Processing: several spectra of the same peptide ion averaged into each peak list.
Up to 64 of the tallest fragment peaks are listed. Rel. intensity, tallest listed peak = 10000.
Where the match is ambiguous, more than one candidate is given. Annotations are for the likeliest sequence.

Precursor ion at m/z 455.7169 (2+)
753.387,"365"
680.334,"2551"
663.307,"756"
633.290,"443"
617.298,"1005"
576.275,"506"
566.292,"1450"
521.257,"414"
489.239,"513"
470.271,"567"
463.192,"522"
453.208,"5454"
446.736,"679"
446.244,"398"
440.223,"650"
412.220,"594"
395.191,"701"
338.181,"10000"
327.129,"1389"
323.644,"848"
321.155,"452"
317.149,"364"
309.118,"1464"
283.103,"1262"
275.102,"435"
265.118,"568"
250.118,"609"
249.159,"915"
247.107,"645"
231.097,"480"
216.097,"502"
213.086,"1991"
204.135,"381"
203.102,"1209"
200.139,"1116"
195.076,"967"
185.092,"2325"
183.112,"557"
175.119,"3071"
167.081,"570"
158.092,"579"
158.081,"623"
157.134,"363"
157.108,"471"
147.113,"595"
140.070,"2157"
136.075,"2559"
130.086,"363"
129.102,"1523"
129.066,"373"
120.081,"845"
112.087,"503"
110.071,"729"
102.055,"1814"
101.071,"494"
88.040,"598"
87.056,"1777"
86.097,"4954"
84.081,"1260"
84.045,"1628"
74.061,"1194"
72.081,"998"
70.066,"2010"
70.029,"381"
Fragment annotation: immonium T at 74.061, immonium E-H2O at 84.045, immonium L/I at 86.097, immonium N at 87.056, immonium D at 88.040, a1 at 102.055, immonium R-NH3 at 112.087, immonium Y at 136.075, y1-H2O at 157.108, y1-NH3 at 158.092, y1 at 175.119, a2 at 203.102, b2-H2O at 213.086, internal TN at 216.097, b2 at 231.097, y2-NH3 at 321.155, b3-H2O at 327.129, y2 at 338.181, y3 at 453.208, y4 at 566.292, y5-NH3 at 663.307, y5 at 680.334
Peptide call: ETNIDYR (prob. 0.99)
Source protein: Succinate semialdehyde dehydrogenase [NAD(P)+] Sad (sad, P76149) | Location: 47-53 | Order not fixed by the main ion series: E1-T2

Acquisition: The origin of the sample is Escherichia coli. How were the ions fragmented? By HCD.